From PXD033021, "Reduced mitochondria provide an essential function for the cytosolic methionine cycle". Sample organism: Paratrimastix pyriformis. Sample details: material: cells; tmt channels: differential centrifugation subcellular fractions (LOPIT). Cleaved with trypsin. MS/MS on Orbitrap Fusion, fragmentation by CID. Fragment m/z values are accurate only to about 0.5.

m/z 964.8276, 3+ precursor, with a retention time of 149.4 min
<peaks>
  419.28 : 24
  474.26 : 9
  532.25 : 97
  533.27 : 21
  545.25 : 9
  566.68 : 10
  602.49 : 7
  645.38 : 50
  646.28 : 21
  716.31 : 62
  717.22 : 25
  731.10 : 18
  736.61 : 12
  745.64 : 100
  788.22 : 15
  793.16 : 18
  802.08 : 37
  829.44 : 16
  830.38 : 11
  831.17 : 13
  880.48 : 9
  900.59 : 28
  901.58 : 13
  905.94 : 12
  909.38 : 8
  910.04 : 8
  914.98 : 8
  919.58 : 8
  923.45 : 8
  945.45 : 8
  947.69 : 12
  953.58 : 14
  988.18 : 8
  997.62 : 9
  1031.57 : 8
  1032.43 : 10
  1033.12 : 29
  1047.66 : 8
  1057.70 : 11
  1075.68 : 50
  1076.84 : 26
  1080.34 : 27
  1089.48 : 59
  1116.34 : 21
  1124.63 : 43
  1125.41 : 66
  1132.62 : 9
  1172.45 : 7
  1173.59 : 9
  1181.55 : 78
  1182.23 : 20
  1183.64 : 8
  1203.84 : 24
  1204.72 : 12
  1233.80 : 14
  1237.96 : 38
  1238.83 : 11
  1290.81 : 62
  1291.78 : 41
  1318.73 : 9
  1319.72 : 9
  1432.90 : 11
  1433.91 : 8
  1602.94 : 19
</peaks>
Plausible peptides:
#1 (tmt)-LMATNTTLGADNGIGDAM(ox)ALAILEDR, probability 0.99
Elemental formula: C118[13C]4H207N32[15N]O43S2
Monoisotopic mass: 2891.4571 Da
Mass error: +1.3 ppm
Protein match: Aminoacyl-histidine dipeptidase (PAPYR_4967, A0ABQ8UIW2)
Protein positions: 113-138
Neutral mass: 2891.461 Da
Stretches of unproven order: L1-M2, T4-L8, D16-A17, E24-R26
Fragment matches:
<peaks>
  419.28 : 24 y3
  474.26 : 9 b2
  532.25 : 97 y4
  533.27 : 21 y4 isotope
  545.25 : 9 b3
  566.68 : 10 ?
  602.49 : 7 b10(2+)
  645.38 : 50 y5
  646.28 : 21 y5 isotope
  716.31 : 62 y6
  717.22 : 25 y6 isotope
  731.10 : 18 y14(2+)
  736.61 : 12 b13-18(2+)
  745.64 : 100 b13(2+)
  788.22 : 15 y15(2+)
  793.16 : 18 b14-18(2+)
  802.08 : 37 b14(2+)
  829.44 : 16 y7
  830.38 : 11 ?
  831.17 : 13 ?
  880.48 : 9 ?
  900.59 : 28 y8
  901.58 : 13 y8 isotope
  905.94 : 12 ?
  909.38 : 8 y18(2+)
  910.04 : 8 ?
  914.98 : 8 ?
  919.58 : 8 ?
  923.45 : 8 b17(2+)
  945.45 : 8 b7-17
  947.69 : 12 ?
  953.58 : 14 ?
  988.18 : 8 b18-18(2+)
  997.62 : 9 ?
  1031.57 : 8 ?
  1032.43 : 10 b19(2+)
  1033.12 : 29 ?
  1047.66 : 8 y9
  1057.70 : 11 b8-18
  1075.68 : 50 b8
  1076.84 : 26 b8 isotope
  1080.34 : 27 b20-18(2+)
  1089.48 : 59 b20(2+)
  1116.34 : 21 ?
  1124.63 : 43 ?
  1125.41 : 66 ?
  1132.62 : 9 b9
  1172.45 : 7 b22-18(2+)
  1173.59 : 9 ?
  1181.55 : 78 b22(2+)
  1182.23 : 20 ?
  1183.64 : 8 ?
  1203.84 : 24 b10
  1204.72 : 12 b10 isotope
  1233.80 : 14 y11
  1237.96 : 38 b23(2+)
  1238.83 : 11 ?
  1290.81 : 62 y12
  1291.78 : 41 y12 isotope
  1318.73 : 9 b11
  1319.72 : 9 b11 isotope
  1432.90 : 11 b12
  1433.91 : 8 b12 isotope
  1602.94 : 19 b14
</peaks>